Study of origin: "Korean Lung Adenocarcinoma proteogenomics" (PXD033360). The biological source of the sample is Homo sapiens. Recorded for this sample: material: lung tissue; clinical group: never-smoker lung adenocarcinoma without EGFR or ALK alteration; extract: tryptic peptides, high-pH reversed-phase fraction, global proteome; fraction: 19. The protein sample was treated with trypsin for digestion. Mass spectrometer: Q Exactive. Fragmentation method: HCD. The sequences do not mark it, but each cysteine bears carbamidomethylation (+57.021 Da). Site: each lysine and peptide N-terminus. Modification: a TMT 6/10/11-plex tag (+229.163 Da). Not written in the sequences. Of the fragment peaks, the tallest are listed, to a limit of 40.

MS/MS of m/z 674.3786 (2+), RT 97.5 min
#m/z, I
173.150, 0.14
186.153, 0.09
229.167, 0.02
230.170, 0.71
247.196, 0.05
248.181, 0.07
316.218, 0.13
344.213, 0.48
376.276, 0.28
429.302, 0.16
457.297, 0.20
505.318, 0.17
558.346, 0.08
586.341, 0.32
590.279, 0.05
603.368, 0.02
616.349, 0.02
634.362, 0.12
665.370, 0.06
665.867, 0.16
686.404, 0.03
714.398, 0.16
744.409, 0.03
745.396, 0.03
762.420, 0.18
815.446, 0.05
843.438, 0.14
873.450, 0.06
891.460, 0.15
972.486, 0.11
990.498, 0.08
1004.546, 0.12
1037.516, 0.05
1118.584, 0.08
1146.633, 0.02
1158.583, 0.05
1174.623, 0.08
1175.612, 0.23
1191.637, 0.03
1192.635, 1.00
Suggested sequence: NLEQEEK (firm, 99%)
Modified residues: only the fixed ones
Chemical formula: C52[13C]8H100N12[15N]2O20
Calculated mass: 1346.7447 Da
Explained intensity: 66%
Backbone bonds with an ion: 6 of 6
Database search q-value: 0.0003
Source protein: Involucrin (IVL, P07476)
Location: 462-468
Protein's organism: Homo sapiens
Measured neutral mass: 1346.743 Da
Residues whose order the peaks leave open: none
Explained peaks:
m/z 376.276: y1 +K
m/z 505.318: y2 +E
m/z 634.362: y3 +E
m/z 762.420: y4 +Q
m/z 891.460: y5 +E
m/z 1004.546: y6 +L
m/z 344.213: b1 +N
m/z 457.297: b2 +L
m/z 586.341: b3 +E
m/z 714.398: b4 +Q
m/z 843.438: b5 +E
m/z 972.486: b6 +E
m/z 616.349: y3-H2O
m/z 744.409: y4-H2O
m/z 745.396: y4-NH3
m/z 873.450: y5-H2O
m/z 316.218: a1
m/z 429.302: a2
m/z 558.346: a3
m/z 686.404: a4
m/z 815.446: a5
m/z 665.370: p-H2O 2+
m/z 665.867: p-NH3 2+
m/z 230.170: whole tag